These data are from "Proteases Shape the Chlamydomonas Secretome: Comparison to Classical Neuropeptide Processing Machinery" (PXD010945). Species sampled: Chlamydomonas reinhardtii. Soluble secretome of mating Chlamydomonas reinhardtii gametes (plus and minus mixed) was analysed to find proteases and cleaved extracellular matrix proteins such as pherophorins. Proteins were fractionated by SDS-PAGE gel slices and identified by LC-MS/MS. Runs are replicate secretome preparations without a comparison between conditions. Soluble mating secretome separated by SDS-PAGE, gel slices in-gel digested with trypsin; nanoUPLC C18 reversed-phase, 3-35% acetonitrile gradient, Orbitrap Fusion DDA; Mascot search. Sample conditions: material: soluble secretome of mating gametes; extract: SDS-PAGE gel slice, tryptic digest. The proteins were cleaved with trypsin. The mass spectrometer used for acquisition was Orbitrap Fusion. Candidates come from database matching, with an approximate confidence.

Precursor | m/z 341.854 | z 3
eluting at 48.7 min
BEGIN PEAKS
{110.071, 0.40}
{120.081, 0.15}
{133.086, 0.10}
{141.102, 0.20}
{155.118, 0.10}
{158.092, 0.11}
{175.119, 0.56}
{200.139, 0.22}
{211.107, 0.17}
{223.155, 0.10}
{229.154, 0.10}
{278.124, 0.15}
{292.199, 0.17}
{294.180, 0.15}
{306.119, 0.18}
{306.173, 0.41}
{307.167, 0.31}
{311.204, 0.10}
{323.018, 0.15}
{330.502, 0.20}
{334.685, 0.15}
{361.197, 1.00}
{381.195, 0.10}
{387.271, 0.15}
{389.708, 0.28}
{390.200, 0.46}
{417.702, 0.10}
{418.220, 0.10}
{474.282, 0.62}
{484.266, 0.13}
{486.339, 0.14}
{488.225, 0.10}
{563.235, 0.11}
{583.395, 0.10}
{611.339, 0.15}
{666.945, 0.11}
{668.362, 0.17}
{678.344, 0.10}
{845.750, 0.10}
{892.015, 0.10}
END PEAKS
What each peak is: 110.071 (immonium H) | 158.092 (y1-NH3) | 175.119 (y1) | 200.139 (a2) | 211.107 (b2-NH3) | 306.173 (y4^2) | 334.685 (y5^2) | 361.197 (y2) | 390.200 (y6-NH3^2) | 474.282 (y3) | 611.339 (y4) | 668.362 (y5)
Proposed sequence: NLQGHIWR 99%
Mods: none; Monoisotopic mass: 1022.5410 Da; Intensity explained: 53%; Bond coverage: 5 of 7; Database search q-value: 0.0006; Protein: Probable bifunctional methylthioribulose-1-phosphate dehydratase/enolase-phosphatase E1 (CHLRE_01g016528v5, A0A2K3E5R9); Protein's organism: Chlamydomonas reinhardtii; Residues whose order the peaks leave open: N1-Q3